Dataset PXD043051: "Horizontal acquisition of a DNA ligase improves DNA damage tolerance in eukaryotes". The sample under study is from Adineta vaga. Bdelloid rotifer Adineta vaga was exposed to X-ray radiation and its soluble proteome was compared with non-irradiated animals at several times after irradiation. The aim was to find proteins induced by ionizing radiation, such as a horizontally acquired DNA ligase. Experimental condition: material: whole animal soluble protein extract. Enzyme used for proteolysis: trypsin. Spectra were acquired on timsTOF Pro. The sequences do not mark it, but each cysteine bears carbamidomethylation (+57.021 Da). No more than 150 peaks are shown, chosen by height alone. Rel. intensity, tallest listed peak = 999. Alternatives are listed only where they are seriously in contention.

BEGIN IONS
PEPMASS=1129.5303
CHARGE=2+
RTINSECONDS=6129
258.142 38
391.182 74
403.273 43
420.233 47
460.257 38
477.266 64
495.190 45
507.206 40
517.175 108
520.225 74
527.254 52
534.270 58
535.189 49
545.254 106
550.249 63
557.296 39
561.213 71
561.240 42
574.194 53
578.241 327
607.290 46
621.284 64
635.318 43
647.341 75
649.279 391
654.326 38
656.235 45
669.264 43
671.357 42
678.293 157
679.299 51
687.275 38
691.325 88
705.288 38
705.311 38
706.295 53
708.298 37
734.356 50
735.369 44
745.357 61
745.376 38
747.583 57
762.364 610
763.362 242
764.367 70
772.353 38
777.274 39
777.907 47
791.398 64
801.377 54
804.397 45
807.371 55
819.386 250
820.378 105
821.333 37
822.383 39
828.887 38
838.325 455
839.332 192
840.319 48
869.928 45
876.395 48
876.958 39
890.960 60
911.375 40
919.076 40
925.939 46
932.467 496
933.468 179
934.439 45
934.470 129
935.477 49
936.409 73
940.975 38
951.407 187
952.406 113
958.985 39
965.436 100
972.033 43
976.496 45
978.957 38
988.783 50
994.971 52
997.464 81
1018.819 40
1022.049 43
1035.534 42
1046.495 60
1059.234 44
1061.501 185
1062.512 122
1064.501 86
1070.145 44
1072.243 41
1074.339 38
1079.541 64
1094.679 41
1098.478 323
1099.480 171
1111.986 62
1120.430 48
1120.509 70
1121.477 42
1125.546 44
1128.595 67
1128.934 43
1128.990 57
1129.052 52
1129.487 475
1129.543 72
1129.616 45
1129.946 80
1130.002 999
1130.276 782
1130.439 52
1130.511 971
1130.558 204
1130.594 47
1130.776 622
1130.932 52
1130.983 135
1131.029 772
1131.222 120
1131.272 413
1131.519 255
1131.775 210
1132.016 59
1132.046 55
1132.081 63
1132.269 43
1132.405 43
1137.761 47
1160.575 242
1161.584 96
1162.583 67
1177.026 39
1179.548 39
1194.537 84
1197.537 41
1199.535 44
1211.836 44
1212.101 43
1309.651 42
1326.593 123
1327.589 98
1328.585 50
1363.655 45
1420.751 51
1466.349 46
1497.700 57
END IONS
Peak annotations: 391.182 is y4, 460.257 is int. FQAL, 507.206 is int. ACFQ, 520.225 is y5, 550.249 is a5, 561.213 is b5-17, 578.241 is b5, 621.284 is y6, 649.279 is b6, 678.293 is y7, 679.299 is y7 iso1, 762.364 is b7, 763.362 is b7 iso1, 764.367 is b7 iso2, 801.377 is b8-18, 819.386 is b8, 838.325 is y8, 839.332 is y8 iso1, 932.467 is b9, 933.468 is b9 iso1, 934.470 is b9 iso2, 935.477 is b9 iso3, 951.407 is y9, 952.406 is y9 iso1, 1061.501 is b10, 1062.512 is b10 iso1, 1098.478 is y10, 1099.480 is y10 iso1, 1120.509 is p-18^2+, 1160.575 is b11, 1161.584 is b11 iso1, 1162.583 is b11 iso2, 1179.548 is y11-18, 1197.537 is y11, 1326.593 is y12, 1327.589 is y12 iso1, 1328.585 is y12 iso2, 1420.751 is b13
Top candidate: AACFQALGIEVFICGTESGLD
Est. probability: 50%
Also possible: AACFQALGLEVFICGTESGLD 50%
The sequence fits with Ile and with Leu.
Measured neutral mass: 2257.046 Da